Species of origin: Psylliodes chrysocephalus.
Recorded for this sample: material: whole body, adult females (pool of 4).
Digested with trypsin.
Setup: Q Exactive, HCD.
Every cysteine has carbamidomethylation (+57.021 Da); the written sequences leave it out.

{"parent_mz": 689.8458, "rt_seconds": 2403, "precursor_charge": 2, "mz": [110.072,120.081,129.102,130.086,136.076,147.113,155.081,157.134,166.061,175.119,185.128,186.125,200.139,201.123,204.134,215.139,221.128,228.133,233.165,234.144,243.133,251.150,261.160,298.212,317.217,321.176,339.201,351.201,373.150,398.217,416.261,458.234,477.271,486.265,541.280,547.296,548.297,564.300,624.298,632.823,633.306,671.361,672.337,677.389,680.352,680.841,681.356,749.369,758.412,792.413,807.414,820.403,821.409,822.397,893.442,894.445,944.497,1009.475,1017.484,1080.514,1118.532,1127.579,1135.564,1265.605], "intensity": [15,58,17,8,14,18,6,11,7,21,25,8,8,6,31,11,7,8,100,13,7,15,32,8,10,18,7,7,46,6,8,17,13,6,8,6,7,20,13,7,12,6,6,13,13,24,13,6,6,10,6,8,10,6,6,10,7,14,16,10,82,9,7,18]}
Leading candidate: IFTN(-nh3)GADLSGVSSK (prob. 0.70); alternatively something unlisted (prob. 0.30)
Marked peaks: [(120.081, "F immonium"), (129.102, "y1-H2O"), (130.086, "y1-NH3"), (147.113, "y1"), (201.123, "internal-LS"), (233.165, "a2"), (234.144, "y2"), (261.160, "b2"), (321.176, "y3"), (339.201, "y7++"), (477.271, "y5"), (564.300, "y6"), (624.298, "y13-H2O++"), (633.306, "y13++"), (677.389, "y7"), (680.841, "precursor-H2O++"), (792.413, "y8"), (1017.484, "y11"), (1118.532, "y12"), (1265.605, "y13")]